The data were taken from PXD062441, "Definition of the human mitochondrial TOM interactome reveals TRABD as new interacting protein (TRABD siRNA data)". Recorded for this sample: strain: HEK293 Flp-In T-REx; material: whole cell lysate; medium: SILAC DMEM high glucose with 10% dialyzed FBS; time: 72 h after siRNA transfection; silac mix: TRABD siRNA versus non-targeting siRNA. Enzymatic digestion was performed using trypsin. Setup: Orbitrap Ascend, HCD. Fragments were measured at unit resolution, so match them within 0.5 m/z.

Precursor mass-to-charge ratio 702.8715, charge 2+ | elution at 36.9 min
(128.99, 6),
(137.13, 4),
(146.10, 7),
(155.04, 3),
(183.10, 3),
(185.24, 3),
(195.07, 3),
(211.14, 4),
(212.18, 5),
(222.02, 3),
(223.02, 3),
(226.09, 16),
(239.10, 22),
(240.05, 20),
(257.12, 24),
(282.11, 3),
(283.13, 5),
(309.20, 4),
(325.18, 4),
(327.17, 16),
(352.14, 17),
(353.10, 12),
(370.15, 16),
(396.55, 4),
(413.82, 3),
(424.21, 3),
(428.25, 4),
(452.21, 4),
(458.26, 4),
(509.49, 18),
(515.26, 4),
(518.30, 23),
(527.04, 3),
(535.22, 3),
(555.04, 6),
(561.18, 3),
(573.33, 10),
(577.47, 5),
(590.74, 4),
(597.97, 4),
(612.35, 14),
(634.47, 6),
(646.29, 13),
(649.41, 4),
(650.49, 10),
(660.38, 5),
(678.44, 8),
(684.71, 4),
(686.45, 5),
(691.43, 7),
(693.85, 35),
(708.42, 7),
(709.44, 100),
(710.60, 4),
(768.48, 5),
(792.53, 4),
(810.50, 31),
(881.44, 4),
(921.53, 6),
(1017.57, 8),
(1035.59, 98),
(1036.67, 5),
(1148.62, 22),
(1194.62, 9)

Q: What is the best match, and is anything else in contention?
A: QQLPQTPPSC(+57.02)LK(+8.01) [almost certain, 99%]

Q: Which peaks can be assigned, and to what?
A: 137.13 y1-H2O+, 155.04 y1+, 239.10 b2-H2O+, 257.12 b2+, 352.14 b3-H2O+, 370.15 b3+, 428.25 y3+, 509.49 y9-H2O++, 515.26 y4+, 518.30 y9++, 577.47 b5-H2O+, 612.35 y5+, 678.44 b6-H2O+, 691.43 y6-H2O+, 693.85 precursor-H2O++, 709.44 y6+, 710.60 y6+ iso1, 792.53 y7-H2O+, 810.50 y7+, 921.53 y8-NH3+, 1017.57 y9-H2O+, 1035.59 y9+, 1036.67 y9+ iso1, 1148.62 y10+

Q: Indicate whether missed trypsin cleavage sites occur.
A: Zero missed sites.

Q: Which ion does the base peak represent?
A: The ion observed at m/z 709.44 is y6+. It represents the last 6 residues (PPSCLK), charge 1+.

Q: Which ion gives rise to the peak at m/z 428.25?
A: For m/z 428.25, the assignment is y3+: the last 3 residues (CLK), charge 1+.